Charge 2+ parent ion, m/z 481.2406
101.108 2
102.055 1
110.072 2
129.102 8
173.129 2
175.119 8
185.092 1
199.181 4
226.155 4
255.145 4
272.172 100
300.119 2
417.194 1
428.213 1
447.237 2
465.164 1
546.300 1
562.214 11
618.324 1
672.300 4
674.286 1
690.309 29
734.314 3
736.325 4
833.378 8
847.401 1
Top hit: KPSDFDPR [high, 99%]
Chemical formula: C42H64N12O14 | Share of listed intensity explained: 87% | Bond coverage: 5 of 7 | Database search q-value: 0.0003 | Protein: A-kinase anchor protein SPHKAP (Sphkap, Q6NSW3) | Protein positions: 1382-1389
What each peak is:
- y1, 175.119
- y2, 272.172
- y6, 736.325
- y7, 833.378
- y7++, 417.194
- b2, 226.155
- b4, 428.213
- b6, 690.309
- y2-NH3, 255.145
- b6-H2O, 672.300
- a1, 101.108
- internal PS, 185.092
- internal PSD, 300.119
- internal SDFD, 465.164
- internal PSDFD, 562.214

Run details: Sampled organism(s): Mus musculus. Sample conditions: material: brain. Digestion: trypsin. What were the spectra measured on? Q Exactive.